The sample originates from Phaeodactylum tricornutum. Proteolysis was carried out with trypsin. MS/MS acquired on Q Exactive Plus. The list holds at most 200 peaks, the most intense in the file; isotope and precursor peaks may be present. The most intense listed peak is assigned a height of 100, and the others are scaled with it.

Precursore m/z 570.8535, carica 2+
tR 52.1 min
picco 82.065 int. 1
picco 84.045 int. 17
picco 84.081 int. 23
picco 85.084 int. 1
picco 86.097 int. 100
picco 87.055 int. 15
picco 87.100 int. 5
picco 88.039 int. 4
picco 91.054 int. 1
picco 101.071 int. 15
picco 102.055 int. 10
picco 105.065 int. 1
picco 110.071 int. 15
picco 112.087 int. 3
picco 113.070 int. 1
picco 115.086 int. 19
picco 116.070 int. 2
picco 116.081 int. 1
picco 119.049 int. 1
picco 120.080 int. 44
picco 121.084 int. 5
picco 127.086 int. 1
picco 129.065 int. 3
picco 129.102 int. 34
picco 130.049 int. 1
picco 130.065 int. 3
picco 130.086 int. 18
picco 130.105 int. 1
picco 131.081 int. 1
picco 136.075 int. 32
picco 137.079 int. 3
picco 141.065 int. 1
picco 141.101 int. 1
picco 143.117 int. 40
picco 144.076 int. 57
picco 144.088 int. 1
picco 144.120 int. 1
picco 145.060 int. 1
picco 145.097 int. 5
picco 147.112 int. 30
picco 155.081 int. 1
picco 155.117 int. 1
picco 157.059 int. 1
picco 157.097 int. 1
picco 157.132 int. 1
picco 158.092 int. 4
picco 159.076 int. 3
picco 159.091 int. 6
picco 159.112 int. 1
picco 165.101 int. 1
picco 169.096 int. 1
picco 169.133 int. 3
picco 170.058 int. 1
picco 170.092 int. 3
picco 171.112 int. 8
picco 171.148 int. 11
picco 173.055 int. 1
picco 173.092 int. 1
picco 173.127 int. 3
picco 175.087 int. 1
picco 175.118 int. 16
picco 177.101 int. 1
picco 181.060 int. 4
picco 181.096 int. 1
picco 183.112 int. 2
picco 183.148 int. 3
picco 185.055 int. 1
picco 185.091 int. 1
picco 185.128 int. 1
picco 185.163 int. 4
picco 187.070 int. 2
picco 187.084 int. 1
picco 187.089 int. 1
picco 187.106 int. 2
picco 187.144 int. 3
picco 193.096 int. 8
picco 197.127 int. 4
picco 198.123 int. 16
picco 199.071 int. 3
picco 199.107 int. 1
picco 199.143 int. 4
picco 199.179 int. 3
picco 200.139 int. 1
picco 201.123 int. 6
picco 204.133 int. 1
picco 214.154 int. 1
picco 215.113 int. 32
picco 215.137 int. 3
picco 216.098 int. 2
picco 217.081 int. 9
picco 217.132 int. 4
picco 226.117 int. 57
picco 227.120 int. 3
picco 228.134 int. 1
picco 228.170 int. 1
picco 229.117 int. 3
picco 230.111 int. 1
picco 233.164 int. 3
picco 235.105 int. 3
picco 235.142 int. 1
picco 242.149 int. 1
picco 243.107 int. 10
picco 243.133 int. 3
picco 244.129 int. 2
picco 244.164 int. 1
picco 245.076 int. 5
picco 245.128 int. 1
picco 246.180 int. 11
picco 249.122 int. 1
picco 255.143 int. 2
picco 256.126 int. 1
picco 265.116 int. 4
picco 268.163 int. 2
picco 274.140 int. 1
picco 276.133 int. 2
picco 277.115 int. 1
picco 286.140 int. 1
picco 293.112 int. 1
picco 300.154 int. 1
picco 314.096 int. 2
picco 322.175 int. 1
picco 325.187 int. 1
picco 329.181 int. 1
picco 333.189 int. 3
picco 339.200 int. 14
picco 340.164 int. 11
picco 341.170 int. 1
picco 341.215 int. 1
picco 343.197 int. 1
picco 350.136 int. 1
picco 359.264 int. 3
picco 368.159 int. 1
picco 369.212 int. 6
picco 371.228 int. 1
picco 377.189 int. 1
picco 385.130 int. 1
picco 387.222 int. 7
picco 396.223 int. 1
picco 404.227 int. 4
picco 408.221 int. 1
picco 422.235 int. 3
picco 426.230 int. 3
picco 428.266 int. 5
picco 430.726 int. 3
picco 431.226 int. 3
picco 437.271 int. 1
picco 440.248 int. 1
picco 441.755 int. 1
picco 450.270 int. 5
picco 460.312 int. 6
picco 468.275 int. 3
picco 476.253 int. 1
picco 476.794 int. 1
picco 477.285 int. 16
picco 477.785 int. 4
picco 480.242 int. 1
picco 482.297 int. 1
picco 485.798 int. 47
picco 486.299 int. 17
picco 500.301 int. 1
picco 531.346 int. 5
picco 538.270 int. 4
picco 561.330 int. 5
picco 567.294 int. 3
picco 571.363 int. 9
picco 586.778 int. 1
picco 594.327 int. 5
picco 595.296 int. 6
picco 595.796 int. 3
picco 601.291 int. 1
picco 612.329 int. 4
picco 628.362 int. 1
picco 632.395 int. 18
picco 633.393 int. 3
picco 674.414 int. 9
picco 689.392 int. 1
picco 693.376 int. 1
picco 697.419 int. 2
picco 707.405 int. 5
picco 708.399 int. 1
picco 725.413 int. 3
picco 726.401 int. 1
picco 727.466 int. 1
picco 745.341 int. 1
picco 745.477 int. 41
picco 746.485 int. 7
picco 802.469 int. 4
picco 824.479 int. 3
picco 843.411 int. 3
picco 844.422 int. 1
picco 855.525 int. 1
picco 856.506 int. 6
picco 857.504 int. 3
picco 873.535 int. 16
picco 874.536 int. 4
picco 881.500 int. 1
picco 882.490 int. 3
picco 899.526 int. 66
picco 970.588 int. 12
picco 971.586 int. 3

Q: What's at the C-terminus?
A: K, that is, lysine.

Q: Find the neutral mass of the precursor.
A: 1139.692 Da, found by subtracting 1.00728 from the m/z and multiplying the difference by 2.

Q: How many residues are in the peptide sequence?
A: Residue count: 11.

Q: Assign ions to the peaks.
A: y1 = 147.11, y2 = 246.18, y3 = 359.26, y4 = 460.31, y5 = 531.35, y6 = 632.40, y7 = 745.48, y8 = 873.54, y8^2+ = 437.27, y9 = 970.59, y9^2+ = 485.80, b2 = 171.11, b3 = 268.16, b4 = 396.22, y1-H2O = 129.10, y1-NH3 = 130.09, y2-H2O = 228.17, y7-H2O = 727.47, y8-H2O = 855.53, y8-NH3 = 856.51, y8-H2O^2+ = 428.27, y9-H2O^2+ = 476.79, y9-NH3^2+ = 477.29, a2 = 143.12, int. TAT-H2O = 256.13, int. TAT = 274.14, int. QLT-H2O = 325.19, int. LPQ = 339.20, int. QLT = 343.20, int. LTAT = 387.22, int. PQLT = 440.25, int. PQLTAT = 612.33, immonium Q-NH3 = 84.05, immonium K-NH3 = 84.08, immonium L/I = 86.10, immonium Q = 101.07, immonium K-NH3 M+1 = 85.08, immonium L/I M+1 = 87.10, a2 M+1 = 144.12, y9-NH3^2+ M+1 = 477.79, y9^2+ M+1 = 486.30, y6 M+1 = 633.39, y7 M+1 = 746.49, y8-NH3 M+1 = 857.50, y8 M+1 = 874.54, y9 M+1 = 971.59

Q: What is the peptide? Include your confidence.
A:
* GLPQLTATLVK (0.99)

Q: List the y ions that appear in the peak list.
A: y1, y2, y3, y4, y5, y6, y7, y8 and y9.